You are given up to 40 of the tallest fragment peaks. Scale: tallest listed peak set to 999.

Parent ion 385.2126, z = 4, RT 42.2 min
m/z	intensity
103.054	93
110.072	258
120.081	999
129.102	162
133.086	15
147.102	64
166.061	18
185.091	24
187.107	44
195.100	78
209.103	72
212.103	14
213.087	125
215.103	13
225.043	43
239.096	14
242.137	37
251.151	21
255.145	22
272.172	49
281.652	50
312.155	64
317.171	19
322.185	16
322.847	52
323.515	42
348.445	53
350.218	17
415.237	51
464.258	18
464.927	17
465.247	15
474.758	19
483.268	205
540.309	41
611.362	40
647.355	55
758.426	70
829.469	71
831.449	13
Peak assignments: 272.172 -> y2; 483.268 -> y4; 242.137 -> y4^2; 611.362 -> y5; 758.426 -> y6; 829.469 -> y7; 415.237 -> y7^2; 322.847 -> y8^3; 540.309 -> y9^2; 647.355 -> y11^2; 464.258 -> y12^3; 348.445 -> y12^4; 255.145 -> y2-NH3; 185.091 -> internal PD-CO; 187.107 -> internal DV-CO; 209.103 -> internal HA; 212.103 -> internal PN; 213.087 -> internal PD; 215.103 -> internal DV; 251.151 -> internal IH; 312.155 -> internal PDV; 322.185 -> internal IHA; 350.218 -> internal VIH; 465.247 -> internal DVIH; 110.072 -> imm H; 120.081 -> imm F
Likeliest peptide: FPDVIHAFKPNPR (prob. 99%)
Bonds covered: 9 of 12 | Source protein: Catalase isozyme A (CATA, Q0E4K1) | Precursor neutral mass: 1536.821 Da

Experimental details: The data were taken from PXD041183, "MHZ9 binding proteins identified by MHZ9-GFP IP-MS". organism=Oryza sativa. Recorded for this sample: material: etiolated seedlings; treatment: ethylene; dose: 10 μL/L; time: 8 h ethylene, 2-day-old seedlings; extract: GFP-Trap immunoprecipitation. enzyme=trypsin. Spectra were acquired on Q Exactive.